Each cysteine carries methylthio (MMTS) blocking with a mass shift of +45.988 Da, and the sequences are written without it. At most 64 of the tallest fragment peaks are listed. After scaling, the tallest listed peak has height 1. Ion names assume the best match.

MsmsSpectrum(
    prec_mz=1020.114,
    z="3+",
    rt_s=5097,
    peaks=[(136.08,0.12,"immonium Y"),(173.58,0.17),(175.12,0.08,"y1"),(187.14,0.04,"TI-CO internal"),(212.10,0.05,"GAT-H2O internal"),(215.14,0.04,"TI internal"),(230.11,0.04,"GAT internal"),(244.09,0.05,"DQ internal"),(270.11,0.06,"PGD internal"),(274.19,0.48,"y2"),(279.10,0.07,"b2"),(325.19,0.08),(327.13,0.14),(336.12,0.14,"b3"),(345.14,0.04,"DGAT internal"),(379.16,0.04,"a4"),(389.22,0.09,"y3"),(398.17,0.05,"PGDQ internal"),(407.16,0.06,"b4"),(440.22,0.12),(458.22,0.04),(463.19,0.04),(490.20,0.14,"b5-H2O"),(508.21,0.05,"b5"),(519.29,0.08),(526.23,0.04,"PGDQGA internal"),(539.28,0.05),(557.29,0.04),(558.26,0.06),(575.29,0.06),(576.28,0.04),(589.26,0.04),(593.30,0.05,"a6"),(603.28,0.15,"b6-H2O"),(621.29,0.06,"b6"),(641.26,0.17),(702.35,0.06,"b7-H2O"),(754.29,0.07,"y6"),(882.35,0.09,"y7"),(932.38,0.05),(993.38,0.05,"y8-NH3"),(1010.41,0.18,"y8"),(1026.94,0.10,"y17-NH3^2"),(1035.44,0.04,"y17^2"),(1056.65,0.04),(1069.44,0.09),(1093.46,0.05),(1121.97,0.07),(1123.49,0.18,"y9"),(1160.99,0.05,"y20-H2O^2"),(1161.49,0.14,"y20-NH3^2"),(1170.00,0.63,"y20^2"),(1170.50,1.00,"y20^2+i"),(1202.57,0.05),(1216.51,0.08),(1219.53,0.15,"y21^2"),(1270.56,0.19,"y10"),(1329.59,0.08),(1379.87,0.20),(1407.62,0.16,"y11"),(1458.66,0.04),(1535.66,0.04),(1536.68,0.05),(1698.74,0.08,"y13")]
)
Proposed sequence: YDGATIVPGDQGADYQHFIQQCTDDVR (prob. 99%)
Formula: C130H192N36O46S2; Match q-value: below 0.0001; From protein: Coactosin-like protein (Cotl1, Q9CQI6); Protein positions: 31-57; Order taken from the database: Y1-D2, P8-D10, Q11-D14, Y15-Q16, C22-D24

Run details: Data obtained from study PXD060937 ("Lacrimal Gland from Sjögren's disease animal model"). Sample organism: Mus musculus. Lacrimal glands lysed in 8 M urea buffer, sonicated; 200 µg protein digested with trypsin/Lys-C on S-Trap; nanoLC (C18, 120 min gradient) on Orbitrap Fusion, DDA top-20 HCD, label-free quantitation. Recorded for this sample: material: lacrimal gland; strain: NOR/LtJ (NOD-derived); health: Sjögren's disease model (dry eye); time: 38 weeks of age; extract: urea lysate, S-Trap tryptic digest. Digest: trypsin. The instrument was Orbitrap Fusion ETD, and the fragmentation method was HCD.